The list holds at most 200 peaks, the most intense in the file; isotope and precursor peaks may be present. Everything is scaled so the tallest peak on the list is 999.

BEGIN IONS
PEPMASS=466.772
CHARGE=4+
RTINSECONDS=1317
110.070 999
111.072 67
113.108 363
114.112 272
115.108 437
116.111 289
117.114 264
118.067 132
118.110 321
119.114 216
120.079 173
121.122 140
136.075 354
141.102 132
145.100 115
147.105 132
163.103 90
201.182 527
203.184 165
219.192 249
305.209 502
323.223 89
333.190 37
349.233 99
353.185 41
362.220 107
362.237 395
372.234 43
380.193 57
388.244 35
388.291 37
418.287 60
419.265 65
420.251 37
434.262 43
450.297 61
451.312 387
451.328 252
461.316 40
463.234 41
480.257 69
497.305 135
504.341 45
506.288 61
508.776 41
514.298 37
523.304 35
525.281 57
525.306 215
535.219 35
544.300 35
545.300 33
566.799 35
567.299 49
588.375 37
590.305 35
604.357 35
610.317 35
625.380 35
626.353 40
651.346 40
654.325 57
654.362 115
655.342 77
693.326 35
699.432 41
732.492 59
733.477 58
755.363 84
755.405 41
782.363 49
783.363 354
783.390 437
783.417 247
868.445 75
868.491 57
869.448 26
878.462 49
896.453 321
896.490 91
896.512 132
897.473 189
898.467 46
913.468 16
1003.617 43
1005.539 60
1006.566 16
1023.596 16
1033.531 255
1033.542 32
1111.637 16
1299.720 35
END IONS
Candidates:
1) (itraq8)-GYEEIHVPALK(itraq8) [99%]
Modified residues: an iTRAQ 8-plex tag on the N-terminus and an iTRAQ 8-plex tag on K11
Theoretical neutral mass: 1863.0716 Da
Measured neutral mass: 1863.059 Da
Residues the ladder does not order: P8-L10
Explained peaks:
mz,ion
451.312,y1
732.492,y4
362.237,b1
525.306,b2
783.390,b4
896.453,b5
1033.531,b6
566.799,b7²⁺
878.462,b5-H2O
497.305,a2
626.353,a3
1005.539,a6
380.193,int(EIH)
110.070,imm H
136.075,imm Y
113.108,reporter
114.112,reporter
115.108,reporter
116.111,reporter
117.114,reporter
118.110,reporter
119.114,reporter
121.122,reporter

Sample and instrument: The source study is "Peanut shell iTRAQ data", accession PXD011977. The biological material was derived from Arachis hypogaea. The sample: run type: fraction series; material: shell; extract: high-pH reversed-phase peptide fraction; itraq channels: mixed treatment conditions. Digestion enzyme: trypsin. Instrument for these spectra: TripleTOF 5600.